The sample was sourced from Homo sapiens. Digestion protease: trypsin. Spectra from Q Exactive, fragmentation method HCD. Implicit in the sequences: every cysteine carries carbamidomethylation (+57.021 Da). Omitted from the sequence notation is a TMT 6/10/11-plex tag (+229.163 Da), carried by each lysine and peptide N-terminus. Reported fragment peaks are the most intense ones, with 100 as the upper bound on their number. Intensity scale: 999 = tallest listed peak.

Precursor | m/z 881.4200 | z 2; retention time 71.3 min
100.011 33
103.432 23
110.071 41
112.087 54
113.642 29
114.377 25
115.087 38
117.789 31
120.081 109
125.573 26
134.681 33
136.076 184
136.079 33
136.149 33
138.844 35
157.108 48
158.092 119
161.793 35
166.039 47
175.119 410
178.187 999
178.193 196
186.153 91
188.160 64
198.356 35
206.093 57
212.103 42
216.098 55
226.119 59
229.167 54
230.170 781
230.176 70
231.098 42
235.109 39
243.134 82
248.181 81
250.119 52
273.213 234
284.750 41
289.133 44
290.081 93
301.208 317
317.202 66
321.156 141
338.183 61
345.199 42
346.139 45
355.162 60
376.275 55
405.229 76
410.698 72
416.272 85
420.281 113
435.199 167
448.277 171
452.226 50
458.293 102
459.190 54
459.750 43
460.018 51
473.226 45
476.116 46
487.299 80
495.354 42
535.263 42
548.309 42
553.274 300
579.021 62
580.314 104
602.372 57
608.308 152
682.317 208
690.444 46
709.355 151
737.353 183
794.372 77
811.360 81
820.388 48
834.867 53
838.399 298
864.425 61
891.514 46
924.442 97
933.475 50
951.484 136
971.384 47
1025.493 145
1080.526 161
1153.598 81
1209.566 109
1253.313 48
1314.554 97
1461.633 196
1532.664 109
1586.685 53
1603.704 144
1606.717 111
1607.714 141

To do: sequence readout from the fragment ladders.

Precursor m/z = 881.4200, charge = 2+, neutral mass = 1760.825 Da.

y series, C-terminal residue first, counted from water plus a proton (19.018):
y1 175.119: +156.101 = R
y2 338.183: +163.064 = Y
y3 452.226: +114.043 = N
y4 553.274: +101.048 = T
y5 682.317: +129.043 = E
y6 811.360: +129.043 = E
y7 924.442: +113.082 = L/I
y8 1025.493: +101.051 = T
y10 1314.554: +289.061 = maybe C(+57.02) + E; order not shown
y11 1461.633: +147.079 = F
Taking the last y ion from MH+ leaves 300.20 = A with the terminal +229.16

With a proton (1.007) as the starting point, the b ladder from the N-terminus reads:
b1 301.208: +300.201 = A with the terminal +229.16
b2 448.277: +147.069 = F
b3 608.308: +160.031 = C(+57.02)
b4 737.353: +129.045 = E
b5 838.399: +101.046 = T
b6 951.484: +113.085 = L/I
b7 1080.526: +129.042 = E
b8 1209.566: +129.040 = E

Match: AFCETLEETNYR, calculated mass 1760.824 Da. Telling L from I takes more than these masses.

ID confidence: 99%
Marked peaks:
112.087 → imm R-NH3
120.081 → imm F
136.076 → imm Y
157.108 → y1-H2O
158.092 → y1-NH3
175.119 → y1
216.098 → internal TN
230.170 → whole tag
231.098 → internal ET
243.134 → internal LE
273.213 → a1
290.081 → internal CE
301.208 → b1
321.156 → y2-NH3
338.183 → y2
420.281 → a2
435.199 → y3-NH3
448.277 → b2
452.226 → y3
473.226 → internal ETLE
535.263 → y4-H2O
553.274 → y4
580.314 → a3
608.308 → b3
682.317 → y5
709.355 → a4
737.353 → b4
811.360 → y6
820.388 → b5-H2O
838.399 → b5
924.442 → y7
933.475 → b6-H2O
951.484 → b6
1025.493 → y8
1080.526 → b7
1209.566 → b8
1314.554 → y10
1461.633 → y11